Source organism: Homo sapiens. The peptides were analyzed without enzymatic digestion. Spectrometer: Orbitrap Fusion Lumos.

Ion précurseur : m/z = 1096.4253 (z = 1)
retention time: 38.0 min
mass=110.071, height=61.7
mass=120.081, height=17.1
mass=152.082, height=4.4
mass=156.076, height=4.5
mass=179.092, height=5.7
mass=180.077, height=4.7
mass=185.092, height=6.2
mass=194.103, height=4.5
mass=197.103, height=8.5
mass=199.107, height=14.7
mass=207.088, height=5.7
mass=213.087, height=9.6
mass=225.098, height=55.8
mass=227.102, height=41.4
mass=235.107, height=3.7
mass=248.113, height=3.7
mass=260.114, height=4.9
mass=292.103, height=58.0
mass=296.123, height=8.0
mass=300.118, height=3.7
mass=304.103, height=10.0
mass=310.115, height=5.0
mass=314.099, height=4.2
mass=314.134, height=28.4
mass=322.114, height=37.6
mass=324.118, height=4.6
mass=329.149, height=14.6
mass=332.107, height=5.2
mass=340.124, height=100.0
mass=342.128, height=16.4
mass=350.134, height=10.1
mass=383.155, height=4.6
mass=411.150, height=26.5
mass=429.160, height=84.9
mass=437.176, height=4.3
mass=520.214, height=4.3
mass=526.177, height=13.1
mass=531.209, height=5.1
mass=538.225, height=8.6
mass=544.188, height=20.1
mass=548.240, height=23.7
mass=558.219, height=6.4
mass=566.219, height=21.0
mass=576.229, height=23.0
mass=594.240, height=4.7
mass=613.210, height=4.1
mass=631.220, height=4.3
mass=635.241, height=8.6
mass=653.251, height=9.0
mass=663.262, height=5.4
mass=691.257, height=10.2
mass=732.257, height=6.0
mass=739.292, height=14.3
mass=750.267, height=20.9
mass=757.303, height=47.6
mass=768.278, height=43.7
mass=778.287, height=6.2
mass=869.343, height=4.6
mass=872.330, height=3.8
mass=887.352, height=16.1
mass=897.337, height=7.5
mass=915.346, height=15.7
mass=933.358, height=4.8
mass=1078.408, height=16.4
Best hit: HSDPESDFY
Est. probability: 0.99
Elemental formula: C48H61N11O19
Monoisotopic mass: 1095.4145 Da
Precursor mass error: +3.2 ppm
Intensity explained: 72%
Cleavages seen: 7 of 8
From protein: STAGA complex 65 subunit gamma (SUPT7L, O94864)
Position in protein: 131-139
Precursor neutral mass: 1095.418 Da
Residues the ladder does not order: H1-S2
Peaks accounted for:
* 329.149 = y2+
* 531.209 = y4+
* 757.303 = y6+
* 872.330 = y7+
* 225.098 = b2+
* 340.124 = b3+
* 437.176 = b4+
* 566.219 = b5+
* 653.251 = b6+
* 768.278 = b7+
* 915.346 = b8+
* 739.292 = y6-H2O+
* 635.241 = b6-H2O+
* 750.267 = b7-H2O+
* 897.337 = b8-H2O+
* 197.103 = a2+
* 538.225 = a5+
* 887.352 = a8+
* 1078.408 = parent-H2O+
* 185.092 = internal DP-CO
* 199.107 = internal PE-CO
* 213.087 = internal DP
* 227.102 = internal PE
* 296.123 = internal PES-H2O
* 300.118 = internal SDP
* 314.099 = internal ESD-H2O
* 314.134 = internal PES
* 324.118 = internal DPE-H2O
* 332.107 = internal ESD
* 342.128 = internal DPE
* 350.134 = internal SDF
* 429.160 = internal SDPE
* 576.229 = internal PESDF
* 110.071 = Imm-H
* 120.081 = Imm-F